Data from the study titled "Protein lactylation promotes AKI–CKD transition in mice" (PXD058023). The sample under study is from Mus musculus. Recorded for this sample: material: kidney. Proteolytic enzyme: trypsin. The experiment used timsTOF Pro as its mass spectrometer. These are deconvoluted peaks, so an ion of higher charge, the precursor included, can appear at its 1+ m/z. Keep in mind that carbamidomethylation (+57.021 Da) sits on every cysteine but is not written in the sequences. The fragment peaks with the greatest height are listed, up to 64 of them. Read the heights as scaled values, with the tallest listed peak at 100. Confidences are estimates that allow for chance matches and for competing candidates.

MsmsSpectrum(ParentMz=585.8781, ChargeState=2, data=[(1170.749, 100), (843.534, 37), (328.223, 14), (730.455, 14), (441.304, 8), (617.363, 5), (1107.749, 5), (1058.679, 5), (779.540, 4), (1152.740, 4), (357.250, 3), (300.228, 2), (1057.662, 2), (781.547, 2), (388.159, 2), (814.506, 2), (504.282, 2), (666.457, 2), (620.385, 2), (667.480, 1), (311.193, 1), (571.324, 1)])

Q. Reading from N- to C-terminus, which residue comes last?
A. Lysine, symbol K.

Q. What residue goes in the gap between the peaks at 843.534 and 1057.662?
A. The match is lysine (K) with hydroxyisobutyrylation: gap 214.128, residue mass 214.132.

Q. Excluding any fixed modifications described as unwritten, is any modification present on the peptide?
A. Yes, it has hydroxyisobutyrylation on K2 and oxidation on M6.

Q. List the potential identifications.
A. LK[hydroxyisobutyryl]LLLM[Oxidation]PLK (90%)

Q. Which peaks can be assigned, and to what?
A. a_2 at 300.23 | b_2-NH3 at 311.19 | b_2 at 328.22 | y_3 at 357.25 | b_3 at 441.30 | y_4 at 504.28 | y_5 at 617.36 | y_6-CH4SO at 666.46 | b_5 at 667.48 | y_6 at 730.46 | y_7-CH4SO at 779.54 | b_6 at 814.51 | y_7 at 843.53 | y_8 at 1057.66 | precursor at 1170.75

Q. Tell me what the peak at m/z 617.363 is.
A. The signal at m/z 617.363 is annotated y_5: the last 5 residues (LMPLK), charge 1+.

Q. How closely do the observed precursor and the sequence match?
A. With a calculated m/z of 585.8802, the error comes to -3.5 ppm.